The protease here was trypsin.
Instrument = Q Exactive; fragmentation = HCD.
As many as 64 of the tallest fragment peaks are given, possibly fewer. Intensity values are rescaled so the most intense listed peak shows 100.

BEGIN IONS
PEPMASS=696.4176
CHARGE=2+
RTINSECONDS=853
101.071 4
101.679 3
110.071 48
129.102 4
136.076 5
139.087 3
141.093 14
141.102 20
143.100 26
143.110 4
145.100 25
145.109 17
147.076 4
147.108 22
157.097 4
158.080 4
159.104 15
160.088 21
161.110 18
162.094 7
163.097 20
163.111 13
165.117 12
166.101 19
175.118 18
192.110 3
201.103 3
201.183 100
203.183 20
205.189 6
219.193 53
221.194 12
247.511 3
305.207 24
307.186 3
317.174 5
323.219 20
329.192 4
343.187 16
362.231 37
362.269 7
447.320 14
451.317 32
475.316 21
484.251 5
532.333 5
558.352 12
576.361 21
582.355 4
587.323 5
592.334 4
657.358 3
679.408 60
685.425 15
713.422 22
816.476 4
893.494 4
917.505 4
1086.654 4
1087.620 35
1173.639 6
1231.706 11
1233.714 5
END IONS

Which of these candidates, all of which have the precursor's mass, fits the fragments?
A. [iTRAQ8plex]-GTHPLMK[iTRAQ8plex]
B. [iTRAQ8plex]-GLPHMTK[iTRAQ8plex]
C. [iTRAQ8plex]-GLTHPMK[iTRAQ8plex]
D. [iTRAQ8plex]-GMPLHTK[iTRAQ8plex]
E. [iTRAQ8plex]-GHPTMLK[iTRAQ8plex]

Option: C; peptide: [iTRAQ8plex]-GLTHPMK[iTRAQ8plex].

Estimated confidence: 0.99
Fragment matches:
451.32  y1
582.36  y2
679.41  y3
816.48  y4
917.51  y5
362.23  b1
475.32  b2
576.36  b3
713.42  b4
558.35  b3-H2O
447.32  a2
685.43  a4
110.07  imm(H)